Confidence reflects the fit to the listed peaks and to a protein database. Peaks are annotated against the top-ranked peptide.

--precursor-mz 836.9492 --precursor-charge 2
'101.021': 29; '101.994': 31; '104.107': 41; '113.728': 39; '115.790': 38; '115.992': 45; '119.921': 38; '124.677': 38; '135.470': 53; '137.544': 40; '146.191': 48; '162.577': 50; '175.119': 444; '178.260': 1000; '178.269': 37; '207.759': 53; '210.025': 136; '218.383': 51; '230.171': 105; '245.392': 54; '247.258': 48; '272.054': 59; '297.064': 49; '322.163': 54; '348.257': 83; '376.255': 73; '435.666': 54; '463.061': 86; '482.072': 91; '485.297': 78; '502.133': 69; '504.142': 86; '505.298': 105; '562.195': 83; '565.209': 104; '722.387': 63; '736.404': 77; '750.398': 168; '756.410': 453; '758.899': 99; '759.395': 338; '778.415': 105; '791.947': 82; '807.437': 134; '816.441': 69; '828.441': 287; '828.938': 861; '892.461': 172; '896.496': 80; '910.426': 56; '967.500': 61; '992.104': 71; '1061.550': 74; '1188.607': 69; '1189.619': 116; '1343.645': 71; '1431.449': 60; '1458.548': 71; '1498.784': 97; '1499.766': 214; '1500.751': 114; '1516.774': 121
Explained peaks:
ion	m/z
y1 +R	175.119
y4 +PGR	485.297
b1 +(+304.21)-A	376.255
b2 +E	505.298
b4 +C(+57.02)L	778.415
b5 +N	892.461
b8 +PAQ	1188.607
b11 +PGR	1498.784
a1	348.257
p-NH3++	828.441
Proposed peptide: (+304.21)-AEC(+57.02)LNPAQPGRR
Match confidence: 0.99
Molecular formula: C63[13C]7H118N22[15N]2O21S
Theoretical neutral mass: 1671.8800 Da
Precursor mass error: +2.3 ppm
Intensity explained: 20%
Backbone bonds with an ion: 6 of 11
Protein match: Nidogen-1 (Nid1, P10493)
Location: 1131-1142
Taxon: Mus musculus
Precursor neutral mass: 1671.884 Da
Order taken from the database: C3-L4, P6-Q8, P9-R11

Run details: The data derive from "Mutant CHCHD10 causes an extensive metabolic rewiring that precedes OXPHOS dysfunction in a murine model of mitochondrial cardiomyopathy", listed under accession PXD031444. The sample originates from Mus musculus. The sample: material: heart. Digestion: trypsin. Acquired on Orbitrap Fusion Lumos with HCD.